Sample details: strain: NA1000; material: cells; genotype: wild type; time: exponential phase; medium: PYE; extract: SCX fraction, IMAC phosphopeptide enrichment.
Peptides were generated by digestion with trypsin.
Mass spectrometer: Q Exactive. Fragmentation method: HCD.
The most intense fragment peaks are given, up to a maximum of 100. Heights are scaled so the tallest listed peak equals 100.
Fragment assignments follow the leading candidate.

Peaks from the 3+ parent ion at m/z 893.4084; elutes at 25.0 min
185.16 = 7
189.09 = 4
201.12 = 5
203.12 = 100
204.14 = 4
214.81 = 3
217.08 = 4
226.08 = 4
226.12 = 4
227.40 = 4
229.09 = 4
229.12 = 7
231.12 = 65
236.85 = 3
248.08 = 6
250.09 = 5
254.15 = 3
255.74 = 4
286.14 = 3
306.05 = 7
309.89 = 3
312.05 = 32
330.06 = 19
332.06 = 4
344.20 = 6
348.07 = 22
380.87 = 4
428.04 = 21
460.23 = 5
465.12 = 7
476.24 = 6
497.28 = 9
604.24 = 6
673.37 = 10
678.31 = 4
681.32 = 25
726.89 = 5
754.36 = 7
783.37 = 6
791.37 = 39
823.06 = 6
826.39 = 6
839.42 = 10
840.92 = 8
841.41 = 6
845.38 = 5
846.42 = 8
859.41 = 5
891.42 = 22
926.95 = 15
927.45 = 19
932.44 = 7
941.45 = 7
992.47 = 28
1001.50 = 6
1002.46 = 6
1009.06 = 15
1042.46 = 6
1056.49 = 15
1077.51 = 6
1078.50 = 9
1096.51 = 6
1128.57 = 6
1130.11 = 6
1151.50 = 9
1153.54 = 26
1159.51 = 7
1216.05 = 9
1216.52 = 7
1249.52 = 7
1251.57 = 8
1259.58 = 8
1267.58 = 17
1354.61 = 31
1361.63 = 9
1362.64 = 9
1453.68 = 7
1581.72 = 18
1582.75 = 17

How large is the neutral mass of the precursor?
In daltons, 2677.203, from (m/z − 1.00728) × 3.

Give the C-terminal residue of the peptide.
The residue is lysine (K).

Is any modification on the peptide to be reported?
Yes, record oxidation on M1 and oxidation on M7.

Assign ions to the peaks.
- y15++, 791.37
- y12, 1354.61
- y10, 1153.54
- y17++, 891.42
- y18++ isotope, 927.45
- y15, 1581.72
- y11, 1267.58
- y18++, 926.95
- y9, 1056.49
- y6, 673.37
- y22-NH3++, 1151.50
- y16++, 840.92
- y13, 1453.68
- y8, 941.45
- y14-NH3++, 754.36
- y2, 204.14

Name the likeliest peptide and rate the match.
{"M(+15.99)VLDTCM(+15.99)ATVGAVSNPDHMNQNLGK": "99%"}